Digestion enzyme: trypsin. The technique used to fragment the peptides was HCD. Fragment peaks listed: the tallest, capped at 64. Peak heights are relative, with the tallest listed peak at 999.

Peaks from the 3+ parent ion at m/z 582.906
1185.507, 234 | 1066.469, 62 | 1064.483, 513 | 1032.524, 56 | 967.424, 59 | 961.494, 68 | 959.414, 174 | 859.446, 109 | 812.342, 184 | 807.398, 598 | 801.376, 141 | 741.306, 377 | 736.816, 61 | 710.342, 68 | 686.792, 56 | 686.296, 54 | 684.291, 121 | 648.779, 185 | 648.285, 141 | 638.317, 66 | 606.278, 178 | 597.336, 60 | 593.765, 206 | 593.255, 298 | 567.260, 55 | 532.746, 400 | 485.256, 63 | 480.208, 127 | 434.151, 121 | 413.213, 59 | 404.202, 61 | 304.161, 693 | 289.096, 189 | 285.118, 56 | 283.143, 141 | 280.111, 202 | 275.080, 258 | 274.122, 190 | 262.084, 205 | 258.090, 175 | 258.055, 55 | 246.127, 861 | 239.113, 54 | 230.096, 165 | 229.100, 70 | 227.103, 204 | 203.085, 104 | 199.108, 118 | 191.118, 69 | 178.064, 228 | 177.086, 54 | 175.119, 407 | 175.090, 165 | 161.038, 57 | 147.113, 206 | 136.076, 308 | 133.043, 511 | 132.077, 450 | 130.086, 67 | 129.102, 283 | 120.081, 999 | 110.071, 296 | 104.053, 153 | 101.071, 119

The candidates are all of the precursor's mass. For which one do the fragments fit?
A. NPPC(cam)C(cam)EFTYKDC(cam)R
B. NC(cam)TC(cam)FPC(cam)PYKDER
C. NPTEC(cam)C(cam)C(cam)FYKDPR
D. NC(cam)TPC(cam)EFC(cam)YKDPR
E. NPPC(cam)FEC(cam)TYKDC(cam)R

Chosen: B (NC(cam)TC(cam)FPC(cam)PYKDER).

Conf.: firm
Peak assignments:
  175.119 y1
  304.161 y2
  710.342 y5
  807.398 y6
  404.202 y6^2+
  967.424 y7
  1064.483 y8
  532.746 y8^2+
  606.278 y9^2+
  686.296 y10^2+
  736.816 y11^2+
  275.080 b2
  258.055 b2-NH3
  120.081 immonium F
  133.043 immonium C(cam)
  136.076 immonium Y
  686.792 y10^2+ isotope